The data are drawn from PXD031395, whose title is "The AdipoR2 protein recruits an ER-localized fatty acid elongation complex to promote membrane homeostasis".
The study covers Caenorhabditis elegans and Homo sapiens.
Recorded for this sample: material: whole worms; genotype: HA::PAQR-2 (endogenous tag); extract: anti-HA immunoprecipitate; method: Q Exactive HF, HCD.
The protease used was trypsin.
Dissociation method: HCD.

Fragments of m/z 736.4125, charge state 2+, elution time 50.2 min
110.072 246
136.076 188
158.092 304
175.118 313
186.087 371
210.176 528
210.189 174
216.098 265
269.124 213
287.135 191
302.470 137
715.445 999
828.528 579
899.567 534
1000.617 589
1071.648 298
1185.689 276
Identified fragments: 175.118 (y1 +R), 715.445 (y7), 828.528 (y8 +I), 899.567 (y9 +A), 1000.617 (y10 +T), 1071.648 (y11 +A), 1185.689 (y12 +N), 186.087 (b2 +NA), 287.135 (b3 +T), 269.124 (b3-18), 158.092 (a2), 216.098 (internal-TN)
Suggested sequence: NATNATAIGGTVIIR (0.99)
Mods: none
Chemical formula: C62H110N20O21
Calculated mass: 1470.8154 Da
Mass error: -3.4 ppm
Matched intensity: 79%
Cleavages seen: 8 of 14
From protein: Phosphoethanolamine N-methyltransferase 2 (pmt-2, Q22993)
Residues: 90-104
Neutral mass: 1470.810 Da